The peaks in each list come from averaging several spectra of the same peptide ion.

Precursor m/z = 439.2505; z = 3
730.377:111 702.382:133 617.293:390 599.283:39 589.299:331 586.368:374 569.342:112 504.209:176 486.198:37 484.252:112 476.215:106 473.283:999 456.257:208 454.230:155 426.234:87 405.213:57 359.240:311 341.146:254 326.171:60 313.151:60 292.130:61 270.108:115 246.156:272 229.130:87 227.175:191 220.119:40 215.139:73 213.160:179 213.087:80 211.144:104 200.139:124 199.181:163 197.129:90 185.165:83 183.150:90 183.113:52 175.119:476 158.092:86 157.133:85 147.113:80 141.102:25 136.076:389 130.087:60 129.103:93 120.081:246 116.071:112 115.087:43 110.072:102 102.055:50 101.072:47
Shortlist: {"LPDGAYLLNLAR": "99%"}
Mods: none
Matched intensity: 76%
Residues whose order the peaks leave open: L1-P2, G4-A5
Labelled peaks: 136.076 = imm(Y); 158.092 = y(1)-NH3; 175.119 = y(1); 183.150 = a(2); 199.181 = internal LL-CO; 211.144 = b(2); 213.087 = internal PD; 227.175 = internal LL; 229.130 = y(2)-NH3; 246.156 = y(2); 270.108 = internal PDG; 292.130 = internal GAY; 326.171 = b(3); 341.146 = internal PDGA; 359.240 = y(3); 405.213 = internal GAYL; 426.234 = a(5); 454.230 = b(5); 456.257 = y(4)-NH3; 473.283 = y(4); 504.209 = internal PDGAY; 569.342 = y(5)-NH3; 586.368 = y(5); 589.299 = a(6); 599.283 = b(6)-H2O; 617.293 = b(6); 702.382 = a(7); 730.377 = b(7)

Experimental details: Sample organism: Escherichia coli. Tandem mass spectra were obtained by HCD.